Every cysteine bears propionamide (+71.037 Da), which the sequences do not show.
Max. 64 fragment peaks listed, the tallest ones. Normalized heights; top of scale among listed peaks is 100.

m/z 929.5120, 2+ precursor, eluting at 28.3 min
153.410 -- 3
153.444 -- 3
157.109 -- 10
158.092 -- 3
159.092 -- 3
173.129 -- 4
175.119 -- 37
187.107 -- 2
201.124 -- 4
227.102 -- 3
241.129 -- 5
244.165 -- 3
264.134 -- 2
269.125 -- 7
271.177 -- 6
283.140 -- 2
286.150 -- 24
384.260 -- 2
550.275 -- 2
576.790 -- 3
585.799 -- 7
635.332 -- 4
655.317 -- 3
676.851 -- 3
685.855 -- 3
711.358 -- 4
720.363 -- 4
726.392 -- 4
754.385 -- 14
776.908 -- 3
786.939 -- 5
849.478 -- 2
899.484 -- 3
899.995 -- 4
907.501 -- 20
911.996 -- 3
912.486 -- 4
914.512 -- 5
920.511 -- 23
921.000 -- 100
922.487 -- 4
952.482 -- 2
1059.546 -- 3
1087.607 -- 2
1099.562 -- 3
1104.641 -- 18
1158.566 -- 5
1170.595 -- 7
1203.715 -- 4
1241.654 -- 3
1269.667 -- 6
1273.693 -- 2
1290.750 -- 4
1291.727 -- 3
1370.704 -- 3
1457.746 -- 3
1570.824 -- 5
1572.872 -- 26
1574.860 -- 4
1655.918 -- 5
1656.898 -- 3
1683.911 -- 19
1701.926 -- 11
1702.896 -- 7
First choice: REPGQSVPTFAVTSLLR (prob. 0.99)
Mods: none | Chemical formula: C82H136N24O25 | Calculated monoisotopic mass: 1857.0108 Da | Explained intensity: 81% | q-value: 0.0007 | Measured neutral mass: 1857.009 Da
Interpreted peaks: {"y1": 175.119, "y10": 1104.641, "y11": 1203.715, "y12": 1290.750, "y15": 1572.872, "y15++": 786.939, "y16": 1701.926, "b2": 286.150, "b6": 655.317, "b7": 754.385, "b9": 952.482, "b10": 1099.562, "b10++": 550.275, "b11": 1170.595, "b11++": 585.799, "b12": 1269.667, "b12++": 635.332, "b13": 1370.704, "b13++": 685.855, "b14": 1457.746, "b15": 1570.824, "b16": 1683.911, "y1-H2O": 157.109, "y1-NH3": 158.092, "y2-NH3": 271.177, "y3-NH3": 384.260, "y10-NH3": 1087.607, "y12-NH3": 1273.693, "b2-NH3": 269.125, "b11-H2O++": 576.790, "b13-H2O++": 676.851, "b14-H2O++": 720.363, "b15-H2O++": 776.908, "a7": 726.392, "a16": 1655.918, "precursor-H2O++": 920.511, "precursor-NH3++": 921.000, "int VT-CO": 173.129, "int SV": 187.107, "int VT": 201.124, "int EP": 227.102, "int PGQ": 283.140}

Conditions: Digestion was done with trypsin. Acquisition details: instrument Orbitrap Exploris 240, fragmentation HCD.